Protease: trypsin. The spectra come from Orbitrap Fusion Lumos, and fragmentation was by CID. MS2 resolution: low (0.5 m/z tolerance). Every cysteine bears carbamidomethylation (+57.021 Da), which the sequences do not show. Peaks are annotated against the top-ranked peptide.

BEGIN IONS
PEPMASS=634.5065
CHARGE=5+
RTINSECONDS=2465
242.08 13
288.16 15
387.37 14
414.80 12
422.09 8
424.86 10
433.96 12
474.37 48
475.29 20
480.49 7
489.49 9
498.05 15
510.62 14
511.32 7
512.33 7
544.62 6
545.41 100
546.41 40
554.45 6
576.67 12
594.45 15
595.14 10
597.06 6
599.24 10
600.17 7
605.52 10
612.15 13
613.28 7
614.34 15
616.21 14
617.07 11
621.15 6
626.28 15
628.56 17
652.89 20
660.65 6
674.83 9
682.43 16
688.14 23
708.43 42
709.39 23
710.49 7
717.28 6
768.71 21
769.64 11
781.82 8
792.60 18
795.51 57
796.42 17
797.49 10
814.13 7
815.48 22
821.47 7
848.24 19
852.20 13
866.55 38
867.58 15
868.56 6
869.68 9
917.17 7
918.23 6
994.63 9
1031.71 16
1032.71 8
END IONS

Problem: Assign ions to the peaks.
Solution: 288.16 [y2 +LR], 387.37 [y3 +V], 474.37 [y4 +S], 545.41 [y5 +A], 708.43 [y6 +Y], 795.51 [y7 +S], 866.55 [y8 +A], 433.96 [y8²⁺], 994.63 [y9 +Q], 498.05 [y9²⁺], 554.45 [y10²⁺ +L], 480.49 [b4], 594.45 [b5 +N], 414.80 [b7²⁺ +AY], 1031.71 [b18²⁺], 475.29 [y4 iso1], 546.41 [y5 iso1], 709.39 [y6 iso1], 796.42 [y7 iso1], 867.58 [y8 iso1]

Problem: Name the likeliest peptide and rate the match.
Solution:
- KHDVNAYTYTHNDGSQTELQASYASVLR 0.99

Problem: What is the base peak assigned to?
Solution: The signal at m/z 545.41 corresponds to y5, namely the last 5 residues (ASVLR), charge 1+.

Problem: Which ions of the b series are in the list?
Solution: b4, b5, b7 and b18.

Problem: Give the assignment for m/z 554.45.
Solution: Peak m/z 554.45 -> y10²⁺: the last 10 residues (LQASYASVLR), charge 2+.